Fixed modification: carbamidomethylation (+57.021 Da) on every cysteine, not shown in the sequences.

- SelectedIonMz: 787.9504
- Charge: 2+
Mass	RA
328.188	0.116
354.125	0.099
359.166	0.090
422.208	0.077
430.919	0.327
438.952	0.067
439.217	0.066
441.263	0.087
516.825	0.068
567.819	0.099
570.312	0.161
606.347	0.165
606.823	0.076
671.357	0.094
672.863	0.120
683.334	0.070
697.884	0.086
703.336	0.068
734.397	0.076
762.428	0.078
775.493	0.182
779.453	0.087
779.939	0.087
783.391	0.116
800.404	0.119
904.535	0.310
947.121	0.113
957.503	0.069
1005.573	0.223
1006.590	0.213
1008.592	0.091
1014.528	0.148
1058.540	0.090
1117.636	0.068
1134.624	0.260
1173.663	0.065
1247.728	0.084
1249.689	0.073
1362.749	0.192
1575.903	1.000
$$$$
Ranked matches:
#1 VLDLETEK[+86.0368]SLLTK 0.80
#2 VLDLETEKSLLTK[+86.0368] 0.05
Positional isomers that this scan does not fully resolve.
Source protein: Golgin subfamily A member 4 (Golga4, Q91VW5)
Residues: 848-860
Assignments under the best match: y7 = 904.535 | y9 = 1134.624 | y8 = 1005.573 | y11 = 1362.749 | y6 = 775.493 | b5 = 570.312 | b8 = 1014.528 | y11-H2O²⁺ = 672.863 | b7 = 800.404 | b3 = 328.188 | y9²⁺ = 567.819 | b6 = 671.357 | b4 = 441.263 | y10 = 1247.728

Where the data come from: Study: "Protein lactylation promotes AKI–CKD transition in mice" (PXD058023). The sample was obtained from Mus musculus. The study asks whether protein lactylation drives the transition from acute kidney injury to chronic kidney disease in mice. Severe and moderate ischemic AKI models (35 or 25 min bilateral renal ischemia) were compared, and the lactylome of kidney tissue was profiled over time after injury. Recorded for this sample: material: kidney. The peptides come from proteins digested with trypsin. Note that the instrument was timsTOF Pro. Note that fragments of known charge are reported as if singly charged.